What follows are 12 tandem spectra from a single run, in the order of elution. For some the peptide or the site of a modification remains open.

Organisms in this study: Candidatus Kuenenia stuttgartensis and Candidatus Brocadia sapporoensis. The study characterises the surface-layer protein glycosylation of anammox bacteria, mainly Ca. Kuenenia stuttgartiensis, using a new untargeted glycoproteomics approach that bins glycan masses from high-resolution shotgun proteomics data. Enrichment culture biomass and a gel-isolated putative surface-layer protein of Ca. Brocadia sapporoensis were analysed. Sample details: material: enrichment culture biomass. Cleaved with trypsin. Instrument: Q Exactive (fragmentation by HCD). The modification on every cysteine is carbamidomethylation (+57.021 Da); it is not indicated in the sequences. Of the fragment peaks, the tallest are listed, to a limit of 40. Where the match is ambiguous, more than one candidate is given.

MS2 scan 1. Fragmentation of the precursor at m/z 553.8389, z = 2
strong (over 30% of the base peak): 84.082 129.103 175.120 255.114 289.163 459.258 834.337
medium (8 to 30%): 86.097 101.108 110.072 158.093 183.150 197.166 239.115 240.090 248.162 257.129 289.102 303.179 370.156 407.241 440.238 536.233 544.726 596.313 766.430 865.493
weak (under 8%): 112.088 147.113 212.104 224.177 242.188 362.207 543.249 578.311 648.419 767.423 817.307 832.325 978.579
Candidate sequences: {"KLVAVHPNTK": "high"}
Fragment annotation: y1-H2O 129.103; K-NH3 immonium 84.082; y4 459.258; H immonium 110.072; y8 865.493; y7 766.430; a1 101.108; int. VAVH 407.241; y2 248.162; L/I immonium 86.097; y5 596.313; b2 242.188; y9 978.579; b6 648.419; y1 147.113; y5-H2O 578.311; b2-H2O 224.177; y3 362.207

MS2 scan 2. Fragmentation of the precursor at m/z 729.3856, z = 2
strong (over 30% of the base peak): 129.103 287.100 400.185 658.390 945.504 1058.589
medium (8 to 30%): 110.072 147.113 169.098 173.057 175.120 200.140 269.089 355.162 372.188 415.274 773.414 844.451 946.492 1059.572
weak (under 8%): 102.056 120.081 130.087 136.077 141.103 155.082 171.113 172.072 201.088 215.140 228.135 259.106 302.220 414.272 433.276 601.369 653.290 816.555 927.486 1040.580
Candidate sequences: {"DGNIITADGPASAKK": "high"}
Fragment annotation: b3 287.100; y10 945.504; y7 658.390; y1-H2O 129.103; y11 1058.589; b4 400.185; a4 372.188; y9 844.451; b2 173.057; y1 147.113; y8 773.414; b3-H2O 269.089; int. PA 169.098; int. AK 200.140; int. GP 155.082; y1-NH3 130.087; y6 601.369; a3 259.106; y11-H2O 1040.580; int. IT 215.140; int. GN 172.072; y4 433.276; y10-H2O 927.486; int. PA-CO 141.103; int. NI 228.135

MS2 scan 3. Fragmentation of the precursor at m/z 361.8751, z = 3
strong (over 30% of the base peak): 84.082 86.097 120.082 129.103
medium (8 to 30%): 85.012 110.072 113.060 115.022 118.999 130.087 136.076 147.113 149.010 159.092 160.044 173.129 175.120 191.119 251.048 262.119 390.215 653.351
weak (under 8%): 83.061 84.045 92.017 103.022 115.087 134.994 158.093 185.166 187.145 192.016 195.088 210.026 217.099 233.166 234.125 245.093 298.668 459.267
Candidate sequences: {"AFLVGHGNIR": "fairly high"}
Fragment annotation: L/I immonium 86.097; F immonium 120.082; y1 175.120; H immonium 110.072; a2 191.119; y6 653.351; y5 2+ 298.668; y4 459.267; y1-NH3 158.093; int. GH 195.088

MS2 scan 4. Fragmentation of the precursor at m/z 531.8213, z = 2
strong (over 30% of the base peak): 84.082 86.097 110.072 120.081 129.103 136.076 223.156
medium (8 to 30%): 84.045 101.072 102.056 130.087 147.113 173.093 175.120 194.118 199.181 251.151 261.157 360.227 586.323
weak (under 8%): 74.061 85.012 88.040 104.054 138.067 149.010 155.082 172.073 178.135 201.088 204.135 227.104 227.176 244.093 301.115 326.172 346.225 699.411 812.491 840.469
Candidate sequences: {"HIILPEVGGK": "high"}
Fragment annotation: L/I immonium 86.097; H immonium 110.072; y1-H2O 129.103; a2 223.156; K-NH3 immonium 84.082; y6 586.323; b2 251.151; E-H2O immonium 84.045; y1 147.113; int. II-CO 199.181; y1-NH3 130.087; E immonium 102.056; y3 261.157; y4 360.227; y2 204.135; y8 812.491; b3-H2O 346.225; y7 699.411; int. PE 227.104; int. PEV 326.172; int. II 227.176

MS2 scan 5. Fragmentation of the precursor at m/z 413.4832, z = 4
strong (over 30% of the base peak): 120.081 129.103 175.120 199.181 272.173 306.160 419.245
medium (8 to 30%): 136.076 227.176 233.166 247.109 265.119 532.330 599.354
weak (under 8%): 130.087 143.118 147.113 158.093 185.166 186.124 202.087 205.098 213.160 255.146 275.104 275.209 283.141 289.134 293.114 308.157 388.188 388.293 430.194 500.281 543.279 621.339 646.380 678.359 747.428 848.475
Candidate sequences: {"FLDGKEITTEEIKK": "fairly high"}
Fragment annotation: F immonium 120.081; y1-H2O 129.103; a2 233.166; y1 147.113; y1-NH3 130.087; y2 275.209; y5 646.380; y3 388.293; y6 747.428; y7 848.475

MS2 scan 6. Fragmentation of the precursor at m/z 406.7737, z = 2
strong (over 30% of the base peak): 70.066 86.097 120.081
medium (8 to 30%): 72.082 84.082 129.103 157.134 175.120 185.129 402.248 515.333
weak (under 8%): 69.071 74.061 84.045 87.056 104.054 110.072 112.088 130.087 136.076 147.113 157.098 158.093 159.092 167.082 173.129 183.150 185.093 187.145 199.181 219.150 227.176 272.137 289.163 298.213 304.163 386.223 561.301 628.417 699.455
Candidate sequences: {"IAILLGGR": "high"}
Fragment annotation: L/I immonium 86.097; b2 185.129; a2 157.134; y4 402.248; y5 515.333; y1 175.120; y6 628.417; y3 289.163; int. IL-CO 199.181; b3 298.213; int. IL 227.176; y1-NH3 158.093; y3-NH3 272.137; y7 699.455; R-NH3 immonium 112.088

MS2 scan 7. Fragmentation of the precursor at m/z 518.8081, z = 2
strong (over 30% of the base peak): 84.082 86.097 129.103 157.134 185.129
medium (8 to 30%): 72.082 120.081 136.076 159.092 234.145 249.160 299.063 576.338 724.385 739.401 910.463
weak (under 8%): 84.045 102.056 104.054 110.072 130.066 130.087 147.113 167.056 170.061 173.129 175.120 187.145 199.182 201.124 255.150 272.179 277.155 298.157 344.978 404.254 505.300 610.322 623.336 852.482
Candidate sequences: {"ALLYATGLSK": "high"}
Fragment annotation: L/I immonium 86.097; a2 157.134; K-NH3 immonium 84.082; y1-H2O 129.103; b2 185.129; Y immonium 136.076; y7 739.401; y6 576.338; y2 234.145; int. LY-CO 249.160; y1 147.113; y5 505.300; y8 852.482; y4 404.254; int. LS 201.124; int. LS-CO 173.129; y1-NH3 130.087; int. LY 277.155

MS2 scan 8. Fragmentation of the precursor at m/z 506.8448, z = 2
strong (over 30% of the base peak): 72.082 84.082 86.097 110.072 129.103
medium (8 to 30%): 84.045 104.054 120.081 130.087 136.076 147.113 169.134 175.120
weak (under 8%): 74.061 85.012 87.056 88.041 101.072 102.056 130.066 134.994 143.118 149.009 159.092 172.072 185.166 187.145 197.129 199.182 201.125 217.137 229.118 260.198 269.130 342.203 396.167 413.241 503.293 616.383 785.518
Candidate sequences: {"VKDLIALLK": "fairly high"}
Fragment annotation: L/I immonium 86.097; y1-H2O 129.103; V immonium 72.082; K-NH3 immonium 84.082; y1 147.113; y1-NH3 130.087; int. DLIA 413.241; y7 785.518; y2 260.198; D immonium 88.041; int. DLI 342.203

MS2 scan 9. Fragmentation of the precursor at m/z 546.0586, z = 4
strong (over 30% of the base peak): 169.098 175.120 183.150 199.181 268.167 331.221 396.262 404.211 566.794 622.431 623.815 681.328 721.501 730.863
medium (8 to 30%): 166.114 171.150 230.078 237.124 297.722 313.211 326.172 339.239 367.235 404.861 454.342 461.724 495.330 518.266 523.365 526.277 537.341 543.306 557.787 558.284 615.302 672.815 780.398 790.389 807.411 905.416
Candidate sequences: {"LLKPAVVVDNPLDTYPDRR": "high"}
Fragment annotation: y9 2+ 566.794; y2 331.221; b6 622.431; y6 2+ 404.211; y10 2+ 623.815; y1 175.120; int. PAV 268.167; y11 2+ 681.328; b7 721.501; int. PA 169.098; y12 2+ 730.863; int. KPAV 396.262; a2 199.181; int. PLD 326.172; int. PAVV 367.235; y4-NH3 526.277; y2-H2O 313.211; y7 2+ 461.724; y10-NH3 2+ 615.302; y2 2+ 166.114; y8 2+ 518.266; y6 807.411; int. DN 230.078; y9-NH3 2+ 558.284; b5 523.365; y7-NH3 905.416; y6-NH3 790.389; y11-NH3 2+ 672.815; int. LKP 339.239; y9-H2O 2+ 557.787; y13 2+ 780.398; y4 543.306

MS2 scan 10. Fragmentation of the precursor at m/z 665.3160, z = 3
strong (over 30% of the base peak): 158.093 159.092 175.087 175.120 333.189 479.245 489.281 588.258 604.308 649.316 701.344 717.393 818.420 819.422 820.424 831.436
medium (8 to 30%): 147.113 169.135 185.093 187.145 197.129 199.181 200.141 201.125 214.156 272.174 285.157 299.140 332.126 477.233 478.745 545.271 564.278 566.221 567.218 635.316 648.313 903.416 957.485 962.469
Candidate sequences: {"KGGGCQIWEM(ox)NIDGSGLR": "low", "KGGGCQIW(ox)EMNIDGSGLR": "very low"}
Fragment annotation, taking the likeliest candidate: y5 489.281; y6 604.308; y1 175.120; b7 701.344; y8 831.436; W immonium 159.092; y7 717.393; b6 588.258; y1-NH3 158.093

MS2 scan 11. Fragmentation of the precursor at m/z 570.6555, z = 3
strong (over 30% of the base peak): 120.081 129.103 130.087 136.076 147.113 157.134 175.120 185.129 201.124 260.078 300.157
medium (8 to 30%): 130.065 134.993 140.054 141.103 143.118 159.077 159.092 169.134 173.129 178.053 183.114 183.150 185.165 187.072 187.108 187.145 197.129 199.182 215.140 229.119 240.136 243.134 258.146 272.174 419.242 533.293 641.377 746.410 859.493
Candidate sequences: {"LADLITSHLNVSVAEK": "fairly high"}
Fragment annotation: y1-H2O 129.103; a2 157.134; b2 185.129; y1 147.113; y1-NH3 130.087; b3 300.157; y2-H2O 258.146; y7 746.410; y5 533.293; y8 859.493

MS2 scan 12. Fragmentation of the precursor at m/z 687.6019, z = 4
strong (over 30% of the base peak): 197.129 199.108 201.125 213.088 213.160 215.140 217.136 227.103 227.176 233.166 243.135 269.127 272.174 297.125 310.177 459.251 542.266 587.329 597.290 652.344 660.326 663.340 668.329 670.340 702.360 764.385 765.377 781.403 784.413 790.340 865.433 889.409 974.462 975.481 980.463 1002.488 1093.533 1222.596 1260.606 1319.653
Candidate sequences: {"GLESLTEEEKAQLPEIDTTGFFHR": "fairly high"}
Fragment annotation: y5 663.340; y8 980.463; y7 865.433; y11 1319.653; y9 1093.533; y6 764.385; y11 2+ 660.326; y3 459.251; y10 1222.596